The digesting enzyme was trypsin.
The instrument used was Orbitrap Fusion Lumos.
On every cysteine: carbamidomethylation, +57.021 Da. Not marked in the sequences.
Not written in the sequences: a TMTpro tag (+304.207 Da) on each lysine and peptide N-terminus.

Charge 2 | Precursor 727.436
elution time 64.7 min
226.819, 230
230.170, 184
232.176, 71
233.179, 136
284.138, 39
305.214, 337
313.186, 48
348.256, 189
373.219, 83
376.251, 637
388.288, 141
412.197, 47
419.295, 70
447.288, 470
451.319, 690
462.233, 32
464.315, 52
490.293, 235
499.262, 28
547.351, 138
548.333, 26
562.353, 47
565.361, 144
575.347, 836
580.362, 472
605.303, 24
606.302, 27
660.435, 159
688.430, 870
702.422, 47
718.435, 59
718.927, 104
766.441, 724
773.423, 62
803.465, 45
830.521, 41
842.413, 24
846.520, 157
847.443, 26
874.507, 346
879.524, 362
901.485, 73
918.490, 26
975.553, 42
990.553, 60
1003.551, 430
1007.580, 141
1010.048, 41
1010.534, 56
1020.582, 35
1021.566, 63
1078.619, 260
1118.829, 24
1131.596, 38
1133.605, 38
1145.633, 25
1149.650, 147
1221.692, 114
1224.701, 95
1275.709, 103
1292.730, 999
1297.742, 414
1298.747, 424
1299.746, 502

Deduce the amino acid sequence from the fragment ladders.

Precursor m/z 727.436, charge 2+, neutral mass 1452.857 Da.

Beginning at water plus a proton (19.018), read the y ions from the C-terminus:
y1 451.319: +432.301 = K(+304.21)
y2 580.362: +129.043 = E
y3 766.441: +186.079 = W
y4 879.524: +113.083 = L/I
y5 1007.580: +128.056 = Q
y6 1078.619: +71.039 = A
Whole peptide (MH+) minus the last y ion: 375.25 = A with the terminal +304.21

Series: b; read from: N-terminus; start: a proton (1.007):
b1 376.251: +375.244 = A with the terminal +304.21
b2 447.288: +71.037 = A
b3 575.347: +128.059 = Q
b4 688.430: +113.083 = L/I
b5 874.507: +186.077 = W
b6 1003.551: +129.044 = E
(MH+ - H2O) less the final b ion: 432.30 = K(+304.21)

The matching peptide is AAQLWEK; 1452.859 Da is its calculated mass. Caveat: nothing in these steps tells L from I.

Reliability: 99%
Ion assignments:
m/z 305.214: tag ion
m/z 313.186: int AQL
m/z 348.256: a1
m/z 376.251: b1
m/z 419.295: a2
m/z 447.288: b2
m/z 451.319: y1
m/z 499.262: int AQLW
m/z 547.351: a3
m/z 562.353: y2-H2O
m/z 575.347: b3
m/z 580.362: y2
m/z 660.435: a4
m/z 688.430: b4
m/z 718.435: prec-H2O²⁺
m/z 718.927: prec-NH3²⁺
m/z 766.441: y3
m/z 846.520: a5
m/z 874.507: b5
m/z 879.524: y4
m/z 975.553: a6
m/z 990.553: y5-NH3
m/z 1003.551: b6
m/z 1007.580: y5
m/z 1078.619: y6
Probable co-eluting peptide: ANPWQQFAETHNK, 3+, precursor 727.06. Ions: b2 490.293, y2 565.361, y3 702.422, b4 773.423, y4 803.465, b5 901.485